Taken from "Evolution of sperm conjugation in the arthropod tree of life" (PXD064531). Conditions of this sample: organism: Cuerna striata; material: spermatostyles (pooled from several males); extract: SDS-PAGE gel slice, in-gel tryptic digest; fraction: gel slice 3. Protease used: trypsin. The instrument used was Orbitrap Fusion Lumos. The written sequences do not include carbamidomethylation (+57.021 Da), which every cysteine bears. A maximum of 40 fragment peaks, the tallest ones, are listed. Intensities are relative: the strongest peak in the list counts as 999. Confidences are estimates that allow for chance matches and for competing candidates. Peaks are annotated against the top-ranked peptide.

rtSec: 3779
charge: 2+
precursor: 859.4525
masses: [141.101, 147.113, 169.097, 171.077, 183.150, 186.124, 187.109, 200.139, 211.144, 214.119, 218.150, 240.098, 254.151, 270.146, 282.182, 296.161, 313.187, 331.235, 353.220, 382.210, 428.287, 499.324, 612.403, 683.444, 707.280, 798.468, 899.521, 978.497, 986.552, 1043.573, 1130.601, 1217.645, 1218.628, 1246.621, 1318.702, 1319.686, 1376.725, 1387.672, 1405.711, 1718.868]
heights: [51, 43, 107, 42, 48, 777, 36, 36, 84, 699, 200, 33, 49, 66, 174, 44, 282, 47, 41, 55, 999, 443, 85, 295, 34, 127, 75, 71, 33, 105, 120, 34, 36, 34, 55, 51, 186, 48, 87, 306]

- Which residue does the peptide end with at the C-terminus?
  K (lysine).

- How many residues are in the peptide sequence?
  Residue count: 18.

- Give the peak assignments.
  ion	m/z
int. AP-CO	141.101
y(1)	147.113
int. AP	169.097
int. PL-CO	183.150
a(2)	186.124
int. VS	187.109
y(2)-H2O	200.139
int. PL	211.144
b(2)	214.119
y(2)	218.150
int. IAP	282.182
b(3)-NH3	296.161
b(3)	313.187
y(3)	331.235
int. AIAP	353.220
b(4)-H2O	382.210
y(4)	428.287
y(5)	499.324
y(6)	612.403
y(7)	683.444
y(8)	798.468
y(9)	899.521
y(10)	986.552
y(11)	1043.573
y(12)	1130.601
y(13)	1217.645
b(15)	1387.672
y(15)	1405.711

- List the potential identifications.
  NVVSTSSGSTN(deam)AIAPLAK
Conf.: high

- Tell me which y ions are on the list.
  y1, y2, y3, y4, y5, y6, y7, y8, y9, y10, y11, y12, y13 and y15.

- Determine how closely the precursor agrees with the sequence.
  The computed m/z is 859.4520; the error is therefore +0.6 ppm.

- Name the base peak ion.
  m/z 428.287 is y(4): the last 4 residues (PLAK), charge 1+.

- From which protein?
  glyceraldehyde-3-phosphate dehydrogenase (NADP(+)) (phosphorylating) (g.25438, A0A1B6GIK9, Cuerna arida), residues 36 to 53 (not unique: other genes encoding it, 1).